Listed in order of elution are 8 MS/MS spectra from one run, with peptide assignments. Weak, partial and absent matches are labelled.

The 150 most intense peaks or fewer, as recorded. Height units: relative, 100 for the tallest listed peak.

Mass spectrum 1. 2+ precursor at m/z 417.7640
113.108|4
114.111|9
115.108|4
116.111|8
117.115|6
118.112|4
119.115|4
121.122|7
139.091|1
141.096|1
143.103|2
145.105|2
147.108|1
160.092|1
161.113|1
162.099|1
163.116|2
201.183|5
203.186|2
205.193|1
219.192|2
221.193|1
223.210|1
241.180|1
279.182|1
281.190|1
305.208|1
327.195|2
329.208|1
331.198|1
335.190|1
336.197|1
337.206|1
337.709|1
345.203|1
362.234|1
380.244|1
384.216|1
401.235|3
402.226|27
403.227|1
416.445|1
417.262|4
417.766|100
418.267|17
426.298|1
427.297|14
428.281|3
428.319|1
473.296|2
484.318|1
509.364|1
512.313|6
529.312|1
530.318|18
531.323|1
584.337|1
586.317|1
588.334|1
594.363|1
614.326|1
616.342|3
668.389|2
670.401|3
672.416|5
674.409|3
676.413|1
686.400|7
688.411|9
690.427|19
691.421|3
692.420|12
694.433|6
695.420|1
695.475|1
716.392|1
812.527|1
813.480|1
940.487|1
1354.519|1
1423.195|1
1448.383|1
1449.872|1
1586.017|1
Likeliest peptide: not identified

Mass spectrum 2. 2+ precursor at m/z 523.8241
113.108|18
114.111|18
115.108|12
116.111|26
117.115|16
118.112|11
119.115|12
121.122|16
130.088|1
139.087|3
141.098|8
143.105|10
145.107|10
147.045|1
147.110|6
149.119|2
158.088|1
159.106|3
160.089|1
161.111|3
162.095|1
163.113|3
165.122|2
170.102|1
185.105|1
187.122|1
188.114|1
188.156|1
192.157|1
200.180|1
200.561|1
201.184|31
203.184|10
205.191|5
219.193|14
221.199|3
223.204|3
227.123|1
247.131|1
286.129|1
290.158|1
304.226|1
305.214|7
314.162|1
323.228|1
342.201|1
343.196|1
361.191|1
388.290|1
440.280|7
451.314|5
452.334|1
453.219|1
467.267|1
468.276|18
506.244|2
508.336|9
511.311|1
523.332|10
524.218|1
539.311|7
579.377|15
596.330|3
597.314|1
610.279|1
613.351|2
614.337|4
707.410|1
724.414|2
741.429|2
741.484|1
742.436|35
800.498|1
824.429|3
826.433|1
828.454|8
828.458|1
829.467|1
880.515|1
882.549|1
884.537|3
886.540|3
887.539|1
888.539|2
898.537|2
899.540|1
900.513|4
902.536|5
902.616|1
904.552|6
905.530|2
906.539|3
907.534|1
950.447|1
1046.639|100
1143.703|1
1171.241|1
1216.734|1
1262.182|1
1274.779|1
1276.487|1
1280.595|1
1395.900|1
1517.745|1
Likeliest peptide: unknown

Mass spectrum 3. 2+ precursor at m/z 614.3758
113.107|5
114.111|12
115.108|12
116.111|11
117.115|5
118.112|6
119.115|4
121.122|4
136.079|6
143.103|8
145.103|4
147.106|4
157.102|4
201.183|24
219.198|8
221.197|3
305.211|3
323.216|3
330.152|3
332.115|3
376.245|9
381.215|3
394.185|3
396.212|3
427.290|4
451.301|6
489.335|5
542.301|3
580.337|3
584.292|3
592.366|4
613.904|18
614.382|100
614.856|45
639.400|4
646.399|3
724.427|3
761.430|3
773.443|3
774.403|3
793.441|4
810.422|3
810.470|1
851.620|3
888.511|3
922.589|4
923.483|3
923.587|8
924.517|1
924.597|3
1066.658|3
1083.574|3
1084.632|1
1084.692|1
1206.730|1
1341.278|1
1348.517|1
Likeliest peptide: unknown

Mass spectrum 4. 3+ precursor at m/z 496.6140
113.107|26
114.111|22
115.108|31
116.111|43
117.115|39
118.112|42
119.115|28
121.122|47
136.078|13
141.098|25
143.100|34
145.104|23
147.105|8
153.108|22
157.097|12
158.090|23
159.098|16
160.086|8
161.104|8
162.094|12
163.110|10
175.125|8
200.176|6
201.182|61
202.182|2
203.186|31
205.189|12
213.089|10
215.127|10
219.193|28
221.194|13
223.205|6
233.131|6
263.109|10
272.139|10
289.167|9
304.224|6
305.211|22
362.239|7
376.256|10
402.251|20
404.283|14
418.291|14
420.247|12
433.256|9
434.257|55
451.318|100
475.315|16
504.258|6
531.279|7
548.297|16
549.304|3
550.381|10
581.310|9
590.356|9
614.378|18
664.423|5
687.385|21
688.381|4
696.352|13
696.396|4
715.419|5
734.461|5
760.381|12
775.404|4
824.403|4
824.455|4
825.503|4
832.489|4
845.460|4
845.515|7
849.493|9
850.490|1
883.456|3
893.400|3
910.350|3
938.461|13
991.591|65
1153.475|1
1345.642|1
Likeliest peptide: [+304.2054]-EFDQNVK[+304.2054] [favoured]
Annotation:
mz,ion
451.318,y1 +K[+304.2054]
550.381,y2 +V
664.423,y3 +N
434.257,b1 +[+304.2054]-E
696.352,b3 +FD
824.403,b4 +Q
938.461,b5 +N
305.211,whole tag
113.107,reporter
114.111,reporter
115.108,reporter
116.111,reporter
117.115,reporter
118.112,reporter
119.115,reporter
121.122,reporter

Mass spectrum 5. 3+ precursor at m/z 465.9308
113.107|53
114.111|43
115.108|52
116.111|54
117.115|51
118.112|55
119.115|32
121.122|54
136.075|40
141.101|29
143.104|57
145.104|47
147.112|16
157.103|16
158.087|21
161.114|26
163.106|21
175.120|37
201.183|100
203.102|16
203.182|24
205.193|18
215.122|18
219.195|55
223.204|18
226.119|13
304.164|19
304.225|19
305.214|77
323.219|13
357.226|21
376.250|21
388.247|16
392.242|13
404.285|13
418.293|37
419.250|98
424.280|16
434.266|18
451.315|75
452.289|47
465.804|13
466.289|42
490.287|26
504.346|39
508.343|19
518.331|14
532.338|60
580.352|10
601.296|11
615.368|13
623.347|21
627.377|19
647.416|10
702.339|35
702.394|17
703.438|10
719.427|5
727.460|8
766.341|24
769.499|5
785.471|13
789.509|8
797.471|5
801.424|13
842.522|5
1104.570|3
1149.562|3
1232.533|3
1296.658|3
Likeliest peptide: none found

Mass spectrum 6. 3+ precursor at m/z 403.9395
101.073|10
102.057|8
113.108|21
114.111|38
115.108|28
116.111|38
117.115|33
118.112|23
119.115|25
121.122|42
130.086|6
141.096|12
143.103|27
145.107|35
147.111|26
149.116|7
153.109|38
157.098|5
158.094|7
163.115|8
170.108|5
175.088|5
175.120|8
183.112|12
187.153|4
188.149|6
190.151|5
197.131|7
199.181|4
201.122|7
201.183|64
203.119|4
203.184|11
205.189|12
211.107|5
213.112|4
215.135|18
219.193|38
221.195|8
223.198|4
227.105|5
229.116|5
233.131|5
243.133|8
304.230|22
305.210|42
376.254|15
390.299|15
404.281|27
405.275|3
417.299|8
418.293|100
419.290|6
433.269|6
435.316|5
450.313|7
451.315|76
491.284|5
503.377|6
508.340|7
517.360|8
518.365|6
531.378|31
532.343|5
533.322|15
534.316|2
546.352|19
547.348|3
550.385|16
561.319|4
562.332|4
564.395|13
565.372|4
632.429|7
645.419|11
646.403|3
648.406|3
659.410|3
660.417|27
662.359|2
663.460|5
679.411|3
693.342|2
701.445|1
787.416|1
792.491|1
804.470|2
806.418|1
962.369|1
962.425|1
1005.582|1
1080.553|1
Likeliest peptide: unidentified

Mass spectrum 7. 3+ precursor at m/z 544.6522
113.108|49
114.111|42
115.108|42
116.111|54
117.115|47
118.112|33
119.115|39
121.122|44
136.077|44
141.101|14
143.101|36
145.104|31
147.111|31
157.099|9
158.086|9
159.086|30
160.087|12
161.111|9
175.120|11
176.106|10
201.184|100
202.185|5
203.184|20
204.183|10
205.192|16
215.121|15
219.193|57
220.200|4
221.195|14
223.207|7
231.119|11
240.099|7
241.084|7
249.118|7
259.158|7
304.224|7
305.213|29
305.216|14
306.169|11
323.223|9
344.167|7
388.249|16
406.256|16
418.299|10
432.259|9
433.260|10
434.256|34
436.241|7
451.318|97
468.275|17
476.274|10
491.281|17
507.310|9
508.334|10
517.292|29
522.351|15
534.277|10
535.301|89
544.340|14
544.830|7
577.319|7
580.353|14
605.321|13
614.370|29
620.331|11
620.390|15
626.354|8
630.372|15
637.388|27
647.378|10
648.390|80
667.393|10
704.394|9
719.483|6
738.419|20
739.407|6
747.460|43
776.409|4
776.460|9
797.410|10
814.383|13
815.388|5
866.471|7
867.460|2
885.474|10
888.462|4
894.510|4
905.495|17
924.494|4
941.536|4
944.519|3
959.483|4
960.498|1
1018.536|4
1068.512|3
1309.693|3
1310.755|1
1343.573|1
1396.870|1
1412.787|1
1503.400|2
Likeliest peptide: [+304.2054]-TEIVFTGEK[+304.2054] [secure]
Modified residues: an iTRAQ 8-plex tag on the N-terminus and an iTRAQ 8-plex tag on K9
Calculated monoisotopic mass: 1630.9391 Da
Cleavages seen: 8 of 8
Annotation:
mz,ion
451.318,y1 +K[+304.2054]
580.353,y2 +E
637.388,y3 +G
738.419,y4 +T
406.256,b1 +[+304.2054]-T
535.301,b2 +E
648.390,b3 +I
747.460,b4 +V
894.510,b5 +F
517.292,b2-H2O
630.372,b3-H2O
507.310,a2
620.390,a3
305.213,whole tag
113.108,reporter
114.111,reporter
115.108,reporter
116.111,reporter
117.115,reporter
118.112,reporter
119.115,reporter
121.122,reporter

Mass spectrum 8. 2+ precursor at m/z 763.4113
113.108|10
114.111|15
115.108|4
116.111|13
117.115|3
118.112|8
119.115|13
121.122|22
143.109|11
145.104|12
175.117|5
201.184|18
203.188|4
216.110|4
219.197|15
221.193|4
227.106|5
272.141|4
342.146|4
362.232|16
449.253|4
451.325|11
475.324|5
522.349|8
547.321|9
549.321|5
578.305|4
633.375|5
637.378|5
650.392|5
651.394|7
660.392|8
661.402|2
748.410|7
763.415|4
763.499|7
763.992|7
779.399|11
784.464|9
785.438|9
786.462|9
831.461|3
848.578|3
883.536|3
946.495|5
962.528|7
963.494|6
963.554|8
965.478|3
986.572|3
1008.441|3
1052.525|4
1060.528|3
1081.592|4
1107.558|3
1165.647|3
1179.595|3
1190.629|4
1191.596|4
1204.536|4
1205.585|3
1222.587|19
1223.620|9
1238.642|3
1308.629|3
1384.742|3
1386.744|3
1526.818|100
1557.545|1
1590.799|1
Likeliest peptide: unknown

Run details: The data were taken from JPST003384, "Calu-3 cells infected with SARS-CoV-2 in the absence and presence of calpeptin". The sample comes from Homo sapiens. Sample details: strain: Calu-3; material: cells. Proteins were subjected to digestion with trypsin. Measured on TripleTOF 5600.